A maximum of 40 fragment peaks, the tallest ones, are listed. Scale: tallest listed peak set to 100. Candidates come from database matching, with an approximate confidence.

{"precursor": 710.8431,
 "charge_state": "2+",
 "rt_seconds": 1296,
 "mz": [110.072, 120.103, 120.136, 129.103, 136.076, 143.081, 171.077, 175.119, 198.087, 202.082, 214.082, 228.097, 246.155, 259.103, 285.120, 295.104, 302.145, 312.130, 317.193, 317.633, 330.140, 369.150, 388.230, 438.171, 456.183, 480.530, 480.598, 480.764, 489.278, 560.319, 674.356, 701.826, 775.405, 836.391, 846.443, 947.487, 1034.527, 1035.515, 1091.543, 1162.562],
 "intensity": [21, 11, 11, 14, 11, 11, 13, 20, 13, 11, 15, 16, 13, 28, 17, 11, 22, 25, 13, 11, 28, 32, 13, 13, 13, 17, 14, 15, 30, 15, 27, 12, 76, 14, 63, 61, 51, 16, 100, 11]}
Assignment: SGGGAGSTATNATAAAR (very strong)
Mods: none | Formula: C54H93N21O24 | Mass error: +1.0 ppm | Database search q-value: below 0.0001
Identified fragments: 1091.543 (y12+), 775.405 (y8+), 846.443 (y9+), 947.487 (y10+), 1034.527 (y11+), 369.150 (b6-H2O+), 489.278 (y5+), 330.140 (b5+), 259.103 (b4+), 674.356 (y7+), 312.130 (b5-H2O+), 302.145 (a5+), 175.119 (y1+), 560.319 (y6+), 246.155 (y2+), 388.230 (y4+), 317.193 (y3+), 456.183 (b7-H2O+), 202.082 (b3+), 143.081 (internal AA)

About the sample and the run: Taxonomy: Drosophila melanogaster. Proteins were cut into peptides with trypsin. The spectra come from Q Exactive, and fragmentation was by HCD.